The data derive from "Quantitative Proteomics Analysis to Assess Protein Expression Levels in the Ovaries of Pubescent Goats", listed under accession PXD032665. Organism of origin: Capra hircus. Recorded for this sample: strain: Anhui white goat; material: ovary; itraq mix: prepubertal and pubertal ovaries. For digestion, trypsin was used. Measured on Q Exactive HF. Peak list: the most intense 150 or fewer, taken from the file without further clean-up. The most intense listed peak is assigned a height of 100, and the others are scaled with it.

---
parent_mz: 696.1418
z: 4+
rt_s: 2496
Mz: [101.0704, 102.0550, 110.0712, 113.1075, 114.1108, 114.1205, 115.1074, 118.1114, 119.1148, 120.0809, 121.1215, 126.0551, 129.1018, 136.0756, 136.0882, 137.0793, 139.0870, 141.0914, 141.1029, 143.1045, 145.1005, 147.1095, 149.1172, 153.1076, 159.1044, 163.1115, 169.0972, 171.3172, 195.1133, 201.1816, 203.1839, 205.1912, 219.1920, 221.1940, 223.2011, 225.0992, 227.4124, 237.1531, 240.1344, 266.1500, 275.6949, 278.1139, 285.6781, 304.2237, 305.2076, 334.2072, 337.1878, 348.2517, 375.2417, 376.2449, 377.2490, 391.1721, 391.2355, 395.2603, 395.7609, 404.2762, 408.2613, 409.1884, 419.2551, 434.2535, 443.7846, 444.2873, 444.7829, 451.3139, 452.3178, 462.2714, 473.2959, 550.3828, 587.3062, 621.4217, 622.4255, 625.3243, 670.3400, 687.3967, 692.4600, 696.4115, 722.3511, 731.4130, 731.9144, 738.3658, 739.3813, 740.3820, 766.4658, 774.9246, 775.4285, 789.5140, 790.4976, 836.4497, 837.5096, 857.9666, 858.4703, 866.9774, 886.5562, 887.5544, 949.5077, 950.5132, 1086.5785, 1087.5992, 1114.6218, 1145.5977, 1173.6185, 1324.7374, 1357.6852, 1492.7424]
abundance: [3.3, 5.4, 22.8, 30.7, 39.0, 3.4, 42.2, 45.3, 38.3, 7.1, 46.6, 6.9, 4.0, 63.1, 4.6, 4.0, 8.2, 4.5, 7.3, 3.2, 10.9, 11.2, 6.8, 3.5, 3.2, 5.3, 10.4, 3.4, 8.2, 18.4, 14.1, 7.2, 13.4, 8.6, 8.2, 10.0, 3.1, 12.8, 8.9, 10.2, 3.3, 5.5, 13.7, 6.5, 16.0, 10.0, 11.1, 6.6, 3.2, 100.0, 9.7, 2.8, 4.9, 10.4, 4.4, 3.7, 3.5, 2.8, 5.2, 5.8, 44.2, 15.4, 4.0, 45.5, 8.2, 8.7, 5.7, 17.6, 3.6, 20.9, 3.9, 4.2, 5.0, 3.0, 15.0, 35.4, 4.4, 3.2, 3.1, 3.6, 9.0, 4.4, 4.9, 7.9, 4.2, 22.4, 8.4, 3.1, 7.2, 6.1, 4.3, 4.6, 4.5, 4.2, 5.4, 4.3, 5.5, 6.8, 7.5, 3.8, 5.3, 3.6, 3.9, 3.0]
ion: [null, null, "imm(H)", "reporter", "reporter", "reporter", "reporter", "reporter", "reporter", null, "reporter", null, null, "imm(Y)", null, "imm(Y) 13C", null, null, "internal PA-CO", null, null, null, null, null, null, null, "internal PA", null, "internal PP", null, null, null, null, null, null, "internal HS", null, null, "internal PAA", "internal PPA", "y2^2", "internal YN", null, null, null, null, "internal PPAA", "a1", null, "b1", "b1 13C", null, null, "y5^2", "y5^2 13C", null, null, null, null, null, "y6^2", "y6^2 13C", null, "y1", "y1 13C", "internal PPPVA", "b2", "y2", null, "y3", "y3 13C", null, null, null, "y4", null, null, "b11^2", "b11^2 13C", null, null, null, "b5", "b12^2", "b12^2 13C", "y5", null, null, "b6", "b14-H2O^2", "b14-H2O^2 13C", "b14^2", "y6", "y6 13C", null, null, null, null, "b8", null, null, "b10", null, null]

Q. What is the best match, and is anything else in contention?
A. (itraq8)-APPPVAYNPIHSPSYPPAAVK(itraq8), 99%

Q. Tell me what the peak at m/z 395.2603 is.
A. The peak at m/z 395.2603 is y5^2: the last 5 residues (PAAVK), charge 2+.

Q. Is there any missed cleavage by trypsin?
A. No, none.